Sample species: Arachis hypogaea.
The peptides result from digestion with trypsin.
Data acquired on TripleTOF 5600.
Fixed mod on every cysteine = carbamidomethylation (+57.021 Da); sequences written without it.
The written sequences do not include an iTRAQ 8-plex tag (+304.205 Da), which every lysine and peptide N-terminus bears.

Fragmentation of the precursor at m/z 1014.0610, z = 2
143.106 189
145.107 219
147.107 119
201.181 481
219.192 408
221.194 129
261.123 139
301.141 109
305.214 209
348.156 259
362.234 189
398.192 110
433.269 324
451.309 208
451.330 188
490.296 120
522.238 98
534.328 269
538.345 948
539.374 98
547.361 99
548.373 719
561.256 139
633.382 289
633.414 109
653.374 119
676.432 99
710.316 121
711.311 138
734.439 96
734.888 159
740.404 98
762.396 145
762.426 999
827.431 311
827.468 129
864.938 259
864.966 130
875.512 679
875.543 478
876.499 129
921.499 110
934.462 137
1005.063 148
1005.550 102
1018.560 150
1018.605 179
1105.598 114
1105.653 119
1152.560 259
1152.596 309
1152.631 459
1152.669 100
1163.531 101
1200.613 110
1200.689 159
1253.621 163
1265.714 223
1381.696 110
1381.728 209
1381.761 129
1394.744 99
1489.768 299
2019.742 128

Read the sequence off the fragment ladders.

From precursor m/z 1014.0610 and charge 2+, the neutral mass comes to 2026.107 Da.

y series from the C-terminal end, starting value H2O + H+ (19.018):
y2 538.345: +519.327 = a gap that may be K(+304.21) + S (this step gives no order)
y3 653.374: +115.029 = maybe D
y4 740.404: +87.030 = S
y5 827.431: +87.027 = S
y? 1152.596: +325.165 = residues left unassigned
From the last y ion to the intact peptide (MH+): 874.52 = residues left unassigned

Take a proton (1.007) as the start and read the b series from the N-terminus:
b1 362.234: +361.227 = G with the terminal +304.21
b2 433.269: +71.035 = A
b3 534.328: +101.059 = T
b4 633.382: +99.054 = V
b5 762.426: +129.044 = E
b6 875.512: +113.086 = L/I
b? 1200.689: +325.177 = residues left unassigned
b? 1489.768: +289.079 = a gap that may be C(+57.02) + E (this step gives no order)
From the last b ion up to MH+ less water: 519.34 = a gap that may be K(+304.21) + S (this step gives no order)

Combined: GATVEL{325.177}SS{115.029}{519.327}. These steps give only the mass of each gap. I and L are not distinguished.

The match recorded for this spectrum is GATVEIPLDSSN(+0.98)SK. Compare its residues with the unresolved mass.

325.177: PLD, 325.164 by calculation
115.029: N(+0.98), 115.027 by calculation
519.327: SK(+304.21), 519.332 by calculation
The whole peptide comes to 2026.104 Da, against 2026.107 measured.

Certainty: 0.99
Annotation:
mz,ion
305.214,whole tag
362.234,b1
433.269,b2
534.328,b3
538.345,y2
633.382,b4
653.374,y3
740.404,y4
762.426,b5
827.431,y5
875.512,b6
1005.063,prec-H2O++
1005.550,prec-NH3++
1152.596,y8
1200.689,b9
1265.714,y9
1394.744,y10
1489.768,b12